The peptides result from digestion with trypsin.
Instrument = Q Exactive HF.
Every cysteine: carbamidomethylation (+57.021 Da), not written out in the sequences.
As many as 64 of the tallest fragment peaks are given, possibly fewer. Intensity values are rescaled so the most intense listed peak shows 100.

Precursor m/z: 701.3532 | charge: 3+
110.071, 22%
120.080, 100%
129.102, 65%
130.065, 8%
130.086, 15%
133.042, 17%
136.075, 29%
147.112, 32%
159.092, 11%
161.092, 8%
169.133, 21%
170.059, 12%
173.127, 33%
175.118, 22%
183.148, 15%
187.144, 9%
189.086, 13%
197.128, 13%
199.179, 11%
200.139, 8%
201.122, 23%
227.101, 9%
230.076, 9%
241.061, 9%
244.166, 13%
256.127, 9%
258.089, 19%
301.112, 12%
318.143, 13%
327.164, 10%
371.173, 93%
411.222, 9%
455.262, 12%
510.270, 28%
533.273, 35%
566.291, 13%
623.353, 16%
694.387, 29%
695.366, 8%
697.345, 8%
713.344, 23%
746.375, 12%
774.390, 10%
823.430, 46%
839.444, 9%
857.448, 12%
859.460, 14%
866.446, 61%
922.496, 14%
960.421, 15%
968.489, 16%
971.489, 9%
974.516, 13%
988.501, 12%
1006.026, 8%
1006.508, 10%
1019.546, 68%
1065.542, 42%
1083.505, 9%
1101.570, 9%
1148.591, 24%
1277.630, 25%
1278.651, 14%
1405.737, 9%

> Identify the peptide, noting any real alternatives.
1. CPLPGTAKEEPVEALTFSR, 90%

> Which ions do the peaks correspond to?
175.12 -> y1; 510.27 -> y4; 623.35 -> y5; 694.39 -> y6; 823.43 -> y7; 922.50 -> y8; 1019.55 -> y9; 1148.59 -> y10; 1277.63 -> y11; 1405.74 -> y12; 866.45 -> y16 2+; 258.09 -> b2; 371.17 -> b3; 1083.51 -> b10; 566.29 -> y10-NH3 2+; 857.45 -> y16-H2O 2+; 133.04 -> a1; 169.13 -> internal-PV-CO; 197.13 -> internal-PV; 200.14 -> internal-AK; 227.10 -> internal-EP; 256.13 -> internal-PGT; 327.16 -> internal-PGTA; 455.26 -> internal-PGTAK; 120.08 -> immonium F

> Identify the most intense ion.
Peak at m/z 120.080, assigned immonium F: the immonium ion of phenylalanine.

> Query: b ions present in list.
b2, b3 and b10.

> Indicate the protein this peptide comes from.
Isoform 3 of Latent-transforming growth factor beta-binding protein 1 (LTBP1, Q14766-3), residues 391 to 409.

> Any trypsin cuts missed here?
The sequence shows 1: after K8.